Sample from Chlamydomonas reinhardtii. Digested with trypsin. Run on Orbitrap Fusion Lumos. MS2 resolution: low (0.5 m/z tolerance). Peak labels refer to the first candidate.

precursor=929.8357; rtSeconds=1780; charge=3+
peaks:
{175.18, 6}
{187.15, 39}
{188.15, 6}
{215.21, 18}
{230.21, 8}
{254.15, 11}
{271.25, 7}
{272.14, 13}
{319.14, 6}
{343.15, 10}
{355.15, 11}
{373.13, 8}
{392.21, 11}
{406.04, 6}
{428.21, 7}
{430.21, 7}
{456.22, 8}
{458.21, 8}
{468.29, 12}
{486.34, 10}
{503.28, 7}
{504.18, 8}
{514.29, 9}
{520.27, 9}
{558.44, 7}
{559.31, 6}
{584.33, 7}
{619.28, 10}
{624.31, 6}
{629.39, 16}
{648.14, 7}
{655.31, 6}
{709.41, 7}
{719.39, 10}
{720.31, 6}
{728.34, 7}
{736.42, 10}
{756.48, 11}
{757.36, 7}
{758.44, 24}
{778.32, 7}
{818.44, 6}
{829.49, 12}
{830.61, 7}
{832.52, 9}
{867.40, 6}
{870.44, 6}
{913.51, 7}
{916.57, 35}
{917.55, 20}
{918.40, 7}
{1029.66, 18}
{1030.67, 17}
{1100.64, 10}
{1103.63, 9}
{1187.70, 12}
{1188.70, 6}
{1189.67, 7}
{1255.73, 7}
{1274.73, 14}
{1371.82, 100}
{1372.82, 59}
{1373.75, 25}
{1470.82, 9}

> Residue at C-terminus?
R, arginine.

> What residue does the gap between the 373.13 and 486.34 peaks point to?
Delta = 113.21; match: leucine or isoleucine (L/I) (residue mass 113.08).

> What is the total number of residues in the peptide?
Peptide length = 27 residues.

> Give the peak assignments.
175.18 → y1
187.15 → a2
215.21 → b2
271.25 → y2-17
373.13 → b4
430.21 → y4
468.29 → b5-18
486.34 → b5
558.44 → y5
629.39 → y6
758.44 → y7
829.49 → y8
830.61 → y8 M+1
913.51 → b9
916.57 → y9
917.55 → y9 M+1
1029.66 → y10
1100.64 → y11
1187.70 → y12
1188.70 → y12 M+1
1189.67 → b11
1274.73 → y13
1371.82 → y14
1372.82 → y14 M+1
1470.82 → y15

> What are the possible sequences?
TLTGLLAKDEM[+15.9949]KVPSSALSAEAQAALR
Probability: 98%

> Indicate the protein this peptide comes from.
Polyprotein of EF-Ts, chloroplastic (PETs, A8J637), residues 252 to 278 (other genes whose proteins hold it: 2).

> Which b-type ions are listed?
b2, b4, b5, b9 and b11.